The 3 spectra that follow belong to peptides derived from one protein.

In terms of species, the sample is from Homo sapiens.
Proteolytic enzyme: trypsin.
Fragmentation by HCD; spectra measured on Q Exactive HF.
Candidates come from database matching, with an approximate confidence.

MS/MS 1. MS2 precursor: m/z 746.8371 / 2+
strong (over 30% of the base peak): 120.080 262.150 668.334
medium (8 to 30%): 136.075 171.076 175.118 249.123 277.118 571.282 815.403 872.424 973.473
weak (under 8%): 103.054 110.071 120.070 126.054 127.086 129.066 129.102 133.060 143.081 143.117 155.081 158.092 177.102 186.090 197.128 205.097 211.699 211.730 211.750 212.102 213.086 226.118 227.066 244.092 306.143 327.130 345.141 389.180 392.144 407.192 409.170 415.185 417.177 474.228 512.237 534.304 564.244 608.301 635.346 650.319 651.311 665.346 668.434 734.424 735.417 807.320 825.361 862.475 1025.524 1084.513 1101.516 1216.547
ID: FEN[Deamidated]QTGFPPPDSR (prob. 99%)
Ion assignments:
y(6): 668.334
y(2): 262.150
Imm-F: 120.080
y(8): 872.424
b(2): 277.118
a(2): 249.123
y(5): 571.282
y(9): 973.473
y(7): 815.403
y(1): 175.118
internal-N[Deamidated]Q: 244.092
b(3): 392.144
y(4): 474.228
y(6)-NH3: 651.311
y(11): 1216.547
internal-N[Deamidated]QT-H2O: 327.130
internal-PPPD: 407.192
y(6)-H2O: 650.319
internal-TGF: 306.143
internal-N[Deamidated]QT: 345.141
y(1)-NH3: 158.092
y(10)-NH3: 1084.513
internal-PD: 213.086
internal-GF-CO: 177.102
internal-GF: 205.097

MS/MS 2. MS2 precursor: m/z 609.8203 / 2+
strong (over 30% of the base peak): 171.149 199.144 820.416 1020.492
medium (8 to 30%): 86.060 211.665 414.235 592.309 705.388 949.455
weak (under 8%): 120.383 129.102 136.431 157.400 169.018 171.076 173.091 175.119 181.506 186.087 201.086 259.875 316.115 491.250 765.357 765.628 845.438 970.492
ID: VVAEN[Deamidated]ITQTSR (prob. 99%)
Ion assignments:
a(2): 171.149
y(9): 1020.492
b(2): 199.144
y(7): 820.416
y(5): 592.309
y(8): 949.455
y(6): 705.388
internal-AEN[Deamidated]: 316.115
internal-AE-CO: 173.091
internal-AE: 201.086
y(1): 175.119

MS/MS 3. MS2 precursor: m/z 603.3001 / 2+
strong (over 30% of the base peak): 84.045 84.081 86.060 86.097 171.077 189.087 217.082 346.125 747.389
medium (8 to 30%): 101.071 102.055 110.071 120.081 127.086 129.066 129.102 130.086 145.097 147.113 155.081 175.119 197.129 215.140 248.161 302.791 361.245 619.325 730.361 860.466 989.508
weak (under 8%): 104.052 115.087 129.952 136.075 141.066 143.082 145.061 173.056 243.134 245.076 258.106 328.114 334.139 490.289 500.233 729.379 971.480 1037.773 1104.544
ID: TDEIQEEITK (prob. 99%)
Ion assignments:
Imm-L/I: 86.097
b(2): 217.082
b(3): 346.125
y(6): 747.389
Imm-K-NH3: 84.081
Imm-E-H2O: 84.045
a(2): 189.087
y(6)-NH3: 730.361
y(1)-H2O: 129.102
Imm-E: 102.055
y(7): 860.466
y(2): 248.161
Imm-Q: 101.071
y(5): 619.325
y(8): 989.508
y(1)-NH3: 130.086
y(1): 147.113
internal-IT-H2O: 197.129
y(3): 361.245
internal-IT: 215.140
internal-DE: 245.076
internal-EI: 243.134
y(6)-H2O: 729.379
b(3)-H2O: 328.114
internal-EIQE: 500.233
y(4): 490.289
y(9): 1104.544
internal-QE: 258.106

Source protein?
Versican core protein (VCAN, P13611).